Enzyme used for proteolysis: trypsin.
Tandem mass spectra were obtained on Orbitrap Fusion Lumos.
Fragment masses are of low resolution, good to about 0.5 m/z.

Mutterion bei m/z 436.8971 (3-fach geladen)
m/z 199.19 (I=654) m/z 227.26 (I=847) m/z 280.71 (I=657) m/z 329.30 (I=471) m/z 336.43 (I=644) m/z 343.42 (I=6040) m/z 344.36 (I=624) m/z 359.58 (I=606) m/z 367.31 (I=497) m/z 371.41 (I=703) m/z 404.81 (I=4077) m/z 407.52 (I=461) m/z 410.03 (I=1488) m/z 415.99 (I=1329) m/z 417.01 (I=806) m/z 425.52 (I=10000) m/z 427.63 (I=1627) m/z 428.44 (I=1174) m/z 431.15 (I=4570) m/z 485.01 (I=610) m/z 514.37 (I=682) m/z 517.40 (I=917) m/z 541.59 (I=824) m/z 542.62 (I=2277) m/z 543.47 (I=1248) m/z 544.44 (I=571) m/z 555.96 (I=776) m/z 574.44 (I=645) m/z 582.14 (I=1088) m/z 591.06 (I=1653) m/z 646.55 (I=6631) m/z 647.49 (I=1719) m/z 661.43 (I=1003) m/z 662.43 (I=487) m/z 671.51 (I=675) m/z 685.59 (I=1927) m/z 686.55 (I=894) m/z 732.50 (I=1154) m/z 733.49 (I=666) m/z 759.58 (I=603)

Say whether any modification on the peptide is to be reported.
Yes. To report: oxidation on M8.

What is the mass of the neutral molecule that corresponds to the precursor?
It is 1307.669 Da, since (m/z − 1.00728) × 3 gives that value.

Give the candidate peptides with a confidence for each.
KPHLTAFM[Oxidation]GYK
Est. probability: 0.99

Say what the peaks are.
367.31 y3, 431.15 precursor-H2O+++, 514.37 y4, 542.62 y9++, 582.14 b10++ or y10-H2O++, 591.06 y10++, 661.43 y5, 662.43 y5 isotope, 732.50 y6, 733.49 y6 isotope

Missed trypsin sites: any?
No.

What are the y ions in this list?
y3, y4, y5, y6, y9 and y10.